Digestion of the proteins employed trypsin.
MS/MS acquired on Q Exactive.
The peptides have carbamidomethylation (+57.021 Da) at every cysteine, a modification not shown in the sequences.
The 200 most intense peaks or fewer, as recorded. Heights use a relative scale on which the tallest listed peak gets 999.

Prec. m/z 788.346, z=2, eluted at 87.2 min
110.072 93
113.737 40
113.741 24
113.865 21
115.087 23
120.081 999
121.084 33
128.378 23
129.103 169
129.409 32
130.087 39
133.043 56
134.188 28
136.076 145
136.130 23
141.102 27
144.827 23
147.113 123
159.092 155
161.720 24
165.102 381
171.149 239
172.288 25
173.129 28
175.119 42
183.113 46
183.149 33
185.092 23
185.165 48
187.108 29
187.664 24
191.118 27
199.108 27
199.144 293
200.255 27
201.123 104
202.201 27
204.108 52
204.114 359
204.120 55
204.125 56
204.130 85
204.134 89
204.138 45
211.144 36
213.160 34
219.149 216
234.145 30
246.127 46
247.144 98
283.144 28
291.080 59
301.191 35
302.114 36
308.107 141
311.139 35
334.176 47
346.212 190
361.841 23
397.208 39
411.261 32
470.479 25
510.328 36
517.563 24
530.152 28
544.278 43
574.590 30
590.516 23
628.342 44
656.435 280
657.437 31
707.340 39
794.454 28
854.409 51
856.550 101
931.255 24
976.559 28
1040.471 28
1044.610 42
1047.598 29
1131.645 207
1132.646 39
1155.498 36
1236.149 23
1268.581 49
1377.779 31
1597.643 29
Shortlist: {"FCLDGEFYFYSK": "99%"}
Mods: only the fixed ones | Molecular formula: C76H98N14O21S | Share of listed intensity explained: 30% | Measured neutral mass: 1574.677 Da | Residues whose order the peaks leave open: F1-C2, G5-E6
Interpreted peaks: 120.08: immonium F, 121.08: immonium F M+1, 129.10: y1-H2O, 130.09: y1-NH3, 133.04: immonium C(cam), 136.08: immonium Y, 147.11: y1, 234.15: y2, 308.11: b2, 397.21: y3, 544.28: y4, 707.34: y5, 854.41: y6, 1040.47: y8, 1155.50: y9, 1268.58: y10